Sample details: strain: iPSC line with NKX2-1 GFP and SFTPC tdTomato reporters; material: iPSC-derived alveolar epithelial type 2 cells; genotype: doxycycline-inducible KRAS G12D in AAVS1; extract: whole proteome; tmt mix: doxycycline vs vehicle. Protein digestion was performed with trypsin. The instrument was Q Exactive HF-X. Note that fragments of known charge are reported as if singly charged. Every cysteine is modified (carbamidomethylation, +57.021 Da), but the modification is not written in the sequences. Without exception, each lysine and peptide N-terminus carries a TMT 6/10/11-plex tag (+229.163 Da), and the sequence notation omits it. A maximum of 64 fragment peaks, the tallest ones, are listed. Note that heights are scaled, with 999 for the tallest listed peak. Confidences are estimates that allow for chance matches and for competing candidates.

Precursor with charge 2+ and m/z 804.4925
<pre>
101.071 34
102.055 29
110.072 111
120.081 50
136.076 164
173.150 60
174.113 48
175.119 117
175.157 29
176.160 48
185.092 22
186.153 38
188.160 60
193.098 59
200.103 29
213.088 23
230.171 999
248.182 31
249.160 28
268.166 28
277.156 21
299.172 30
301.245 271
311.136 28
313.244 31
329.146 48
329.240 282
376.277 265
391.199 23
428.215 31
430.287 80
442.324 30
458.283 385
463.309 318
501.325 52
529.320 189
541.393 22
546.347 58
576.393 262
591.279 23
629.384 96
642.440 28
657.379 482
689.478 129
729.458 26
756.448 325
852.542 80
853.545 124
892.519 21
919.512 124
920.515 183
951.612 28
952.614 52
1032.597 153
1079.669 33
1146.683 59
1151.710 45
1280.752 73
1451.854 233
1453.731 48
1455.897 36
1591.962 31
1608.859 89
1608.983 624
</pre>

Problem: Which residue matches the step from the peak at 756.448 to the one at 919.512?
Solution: Gap of 163.064 observed, consistent with residue mass 163.063 for tyrosine (Y).

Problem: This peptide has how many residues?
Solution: The peptide has 10 residues.

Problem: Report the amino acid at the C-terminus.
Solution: K, lysine.

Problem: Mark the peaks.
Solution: immonium Q at 101.071, immonium E at 102.055, immonium Y at 136.076, internal AQ at 200.103, intact tag at 230.171, internal YI-CO at 249.160, internal YI at 277.156, internal AQV at 299.172, a1 at 301.245, internal EAQ-H2O at 311.136, internal EAQ at 329.146, b1 at 329.240, y1 at 376.277, internal QVY at 391.199, internal EAQV at 428.215, a2 at 430.287, b2 at 458.283, y2 at 463.309, a3 at 501.325, b3 at 529.320, y3 at 576.393, a4 at 629.384, b4 at 657.379, y4 at 689.478, b5 at 756.448, y5 at 852.542, b6 at 919.512, y6 at 951.612, b7 at 1032.597, y7 at 1079.669

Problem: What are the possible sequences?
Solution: VEAQVYILSK - near certain

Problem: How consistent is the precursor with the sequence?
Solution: The deviation from the calculated m/z of 804.4923 is +0.3 ppm.